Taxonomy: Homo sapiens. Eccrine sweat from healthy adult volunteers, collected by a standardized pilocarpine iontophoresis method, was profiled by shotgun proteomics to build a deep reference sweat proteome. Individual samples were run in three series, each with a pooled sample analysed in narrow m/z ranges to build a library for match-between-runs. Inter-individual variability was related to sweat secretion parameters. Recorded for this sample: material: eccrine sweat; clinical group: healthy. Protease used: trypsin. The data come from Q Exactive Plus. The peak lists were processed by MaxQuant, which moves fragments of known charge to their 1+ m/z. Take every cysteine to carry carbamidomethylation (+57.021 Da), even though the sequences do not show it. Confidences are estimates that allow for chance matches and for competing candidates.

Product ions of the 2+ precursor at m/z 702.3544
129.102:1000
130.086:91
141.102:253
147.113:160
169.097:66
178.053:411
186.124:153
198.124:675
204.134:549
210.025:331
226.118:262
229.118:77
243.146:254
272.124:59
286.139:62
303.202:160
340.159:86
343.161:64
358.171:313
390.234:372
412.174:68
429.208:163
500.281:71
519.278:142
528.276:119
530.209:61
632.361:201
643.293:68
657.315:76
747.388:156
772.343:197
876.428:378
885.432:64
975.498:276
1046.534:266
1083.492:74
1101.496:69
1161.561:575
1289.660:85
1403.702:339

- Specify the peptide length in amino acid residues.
  Residue count: 13.

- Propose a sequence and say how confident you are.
  TPM[Oxidation]ITPDLESGVK (high)

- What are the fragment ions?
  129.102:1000 [y1-H2O+]
130.086:91 [y1-NH3+]
141.102:253 [?]
147.113:160 [y1+]
169.097:66 [?]
178.053:411 [?]
186.124:153 [?]
198.124:675 [?]
204.134:549 [?]
210.025:331 [?]
226.118:262 [?]
229.118:77 [?]
243.146:254 [?]
272.124:59 [?]
286.139:62 [?]
303.202:160 [y3+]
340.159:86 [?]
343.161:64 [?]
358.171:313 [?]
390.234:372 [y4+]
412.174:68 [?]
429.208:163 [?]
500.281:71 [?]
519.278:142 [y5+]
528.276:119 [?]
530.209:61 [?]
632.361:201 [y6+]
643.293:68 [?]
657.315:76 [?]
747.388:156 [y7+]
772.343:197 [b7+]
876.428:378 [?]
885.432:64 [b8+]
975.498:276 [?]
1046.534:266 [?]
1083.492:74 [b10-H2O+]
1101.496:69 [b10+]
1161.561:575 [?]
1289.660:85 [?]
1403.702:339 [prec+]

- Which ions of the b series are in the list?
  b7, b8 and b10.

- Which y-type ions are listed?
  y1, y3, y4, y5, y6 and y7.

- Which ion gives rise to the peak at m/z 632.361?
  You are looking at y6+ at m/z 632.361, which corresponds to the last 6 residues (LESGVK), charge 1+.

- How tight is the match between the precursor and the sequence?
  With a calculated m/z of 702.3580, the error comes to -5.1 ppm.